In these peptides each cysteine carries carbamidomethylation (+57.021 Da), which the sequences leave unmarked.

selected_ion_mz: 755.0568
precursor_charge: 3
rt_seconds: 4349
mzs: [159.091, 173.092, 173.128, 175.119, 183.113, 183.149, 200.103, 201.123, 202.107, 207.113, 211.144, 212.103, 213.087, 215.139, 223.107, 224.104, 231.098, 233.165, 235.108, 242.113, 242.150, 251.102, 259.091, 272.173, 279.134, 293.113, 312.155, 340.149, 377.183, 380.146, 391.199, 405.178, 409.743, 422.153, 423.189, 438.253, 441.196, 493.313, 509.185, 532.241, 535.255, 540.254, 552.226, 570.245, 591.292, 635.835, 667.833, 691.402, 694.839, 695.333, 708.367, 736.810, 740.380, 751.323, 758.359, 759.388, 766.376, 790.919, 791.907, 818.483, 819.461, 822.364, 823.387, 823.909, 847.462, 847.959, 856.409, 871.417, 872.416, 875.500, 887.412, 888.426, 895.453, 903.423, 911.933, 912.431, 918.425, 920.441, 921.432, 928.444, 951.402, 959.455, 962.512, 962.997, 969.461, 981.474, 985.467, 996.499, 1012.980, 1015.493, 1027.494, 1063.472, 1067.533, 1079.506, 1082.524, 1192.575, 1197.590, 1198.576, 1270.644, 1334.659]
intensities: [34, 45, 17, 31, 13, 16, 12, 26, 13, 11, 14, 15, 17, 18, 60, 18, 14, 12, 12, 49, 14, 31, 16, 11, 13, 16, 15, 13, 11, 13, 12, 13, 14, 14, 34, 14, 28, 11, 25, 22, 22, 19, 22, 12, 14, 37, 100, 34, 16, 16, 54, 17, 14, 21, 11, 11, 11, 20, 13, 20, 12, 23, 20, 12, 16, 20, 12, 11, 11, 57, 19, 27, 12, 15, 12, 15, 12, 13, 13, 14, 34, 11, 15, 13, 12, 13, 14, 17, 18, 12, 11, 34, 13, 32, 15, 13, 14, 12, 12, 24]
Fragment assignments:
y4: 493.313
y7 +PLD: 818.483
y7^2: 409.743
y8 +G: 875.500
y8^2: 438.253
y14^2: 790.919
y15^2 +I: 847.462
y17^2 +TE: 962.512
b3 +[Gln->pyro-Glu]-QEV: 340.149
b4 +T: 441.196
b5 +E: 570.245
b9: 1027.494
b12^2 +M[Oxidation]TL: 694.839
b17^2: 921.432
y12-NH3: 1334.659
y12-NH3^2: 667.833
b4-H2O: 423.189
b5-H2O: 552.226
b8-NH3: 895.453
b17-H2O^2: 912.431
a2: 213.087
a3: 312.155
y15^2 iso1: 847.959
Shortlist: {"[Gln->pyro-Glu]-QEVTEITKDM[Oxidation]TLGPLDAFKK": "90%"}
Mods: cyclisation to pyroglutamate on the N-terminus and oxidation on M10; Theoretical neutral mass: 2262.1454 Da; Error: +1.4 ppm; Share of listed intensity explained: 27%; Cleavages seen: 9 of 19; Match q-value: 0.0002; Species: Ectocarpus siliculosus; Neutral mass: 2262.149 Da; Residues whose order the peaks leave open: Q1-V3, T7-D9, M10-L12, P14-D16, F18-K20

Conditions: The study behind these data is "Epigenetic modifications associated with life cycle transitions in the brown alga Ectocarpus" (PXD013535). The specimen is from Ectocarpus siliculosus. Experimental condition: strain: Ec32; material: histones from isolated nuclei; extract: acid-extracted histones, SDS-PAGE gel band, protease digest. Digest: trypsin. Setup: Q Exactive HF-X, HCD.